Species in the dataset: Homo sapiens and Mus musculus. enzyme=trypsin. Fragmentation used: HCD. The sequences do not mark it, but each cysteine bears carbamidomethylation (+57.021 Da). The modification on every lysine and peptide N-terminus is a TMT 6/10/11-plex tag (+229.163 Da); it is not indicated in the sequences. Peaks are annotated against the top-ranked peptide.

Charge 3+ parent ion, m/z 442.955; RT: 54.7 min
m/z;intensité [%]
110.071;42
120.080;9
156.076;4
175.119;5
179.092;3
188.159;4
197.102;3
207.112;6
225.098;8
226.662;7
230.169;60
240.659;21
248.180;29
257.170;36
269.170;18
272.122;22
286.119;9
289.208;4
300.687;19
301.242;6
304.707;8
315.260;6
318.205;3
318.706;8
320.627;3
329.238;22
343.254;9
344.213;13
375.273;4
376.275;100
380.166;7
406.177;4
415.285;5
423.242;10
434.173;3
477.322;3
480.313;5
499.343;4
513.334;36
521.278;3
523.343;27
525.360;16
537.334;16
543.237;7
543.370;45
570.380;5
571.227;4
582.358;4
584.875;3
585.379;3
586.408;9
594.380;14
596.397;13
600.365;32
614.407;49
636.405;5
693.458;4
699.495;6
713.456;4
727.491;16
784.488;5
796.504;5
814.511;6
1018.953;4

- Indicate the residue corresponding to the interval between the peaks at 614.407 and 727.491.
  The observed gap, 113.084, agrees with the residue mass of leucine or isoleucine (L/I), 113.084.

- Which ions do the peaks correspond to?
  y(1) at 376.28, y(2) at 513.33, y(2)++ at 257.17, y(3) at 600.37, y(3)++ at 300.69, y(4) at 713.46, y(5) at 784.49, b(1) at 329.24, b(3) at 543.37, b(4) at 614.41, b(5) at 727.49, y(3)-H2O at 582.36, b(3)-H2O at 525.36, b(4)-H2O at 596.40, b(6)-H2O at 796.50, a(1) at 301.24, a(4) at 586.41, a(5) at 699.50, int(SH-CO) at 197.10, int(SH) at 225.10, immonium H at 110.07, cleaved tag at 230.17

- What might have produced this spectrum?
  - VLTALSHK - 0.99

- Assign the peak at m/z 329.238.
  At m/z 329.238: b(1), corresponding to the first residue (V), charge 1+.

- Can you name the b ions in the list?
  b1, b3, b4 and b5.

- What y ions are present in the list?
  y1, y2, y3, y4 and y5.

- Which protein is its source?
  SH2 domain-containing protein 3C (SH2D3C, Q8N5H7, Homo sapiens), residues 843 to 850 (not unique: other genes encoding it, 1).